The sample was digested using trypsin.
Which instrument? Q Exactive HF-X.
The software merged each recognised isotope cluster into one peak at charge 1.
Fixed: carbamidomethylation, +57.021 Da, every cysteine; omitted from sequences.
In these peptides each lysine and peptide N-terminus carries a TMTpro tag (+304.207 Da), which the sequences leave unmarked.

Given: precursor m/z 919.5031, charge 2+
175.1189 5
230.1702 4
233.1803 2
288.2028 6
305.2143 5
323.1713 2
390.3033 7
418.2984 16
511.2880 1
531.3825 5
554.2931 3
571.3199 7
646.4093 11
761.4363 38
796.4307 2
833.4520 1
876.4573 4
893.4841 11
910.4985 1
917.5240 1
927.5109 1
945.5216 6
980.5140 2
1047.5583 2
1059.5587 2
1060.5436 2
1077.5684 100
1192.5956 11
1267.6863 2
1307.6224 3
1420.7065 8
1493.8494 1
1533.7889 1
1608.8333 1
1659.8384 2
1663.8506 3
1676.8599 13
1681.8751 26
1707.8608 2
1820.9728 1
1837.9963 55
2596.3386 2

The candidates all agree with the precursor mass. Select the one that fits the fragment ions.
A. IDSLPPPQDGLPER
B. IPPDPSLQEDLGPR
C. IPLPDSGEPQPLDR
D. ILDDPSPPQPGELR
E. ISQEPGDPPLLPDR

Select D (ILDDPSPPQPGELR). Ion matches (b and y): 5 for A, 3 for B, 3 for C, 16 for D and 3 for E.

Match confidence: secure
Peak annotations: 175.12 y1 | 288.20 y2 | 305.21 tag ion | 323.17 internal PPQ | 390.30 a1 | 418.30 b1 | 531.38 b2 | 554.29 y5-NH3 | 571.32 y5 | 646.41 b3 | 761.44 b4 | 796.43 y7 | 876.46 y8-NH3 | 893.48 y8 | 910.50 p-H2O++ | 917.52 a6 | 927.51 b6-H2O | 945.52 b6 | 980.51 y9 | 1059.56 y10-H2O | 1060.54 y10-NH3 | 1077.57 y10 | 1192.60 y11 | 1267.69 b9 | 1307.62 y12 | 1420.71 y13 | 1533.79 b12-NH3 | 1838.00 p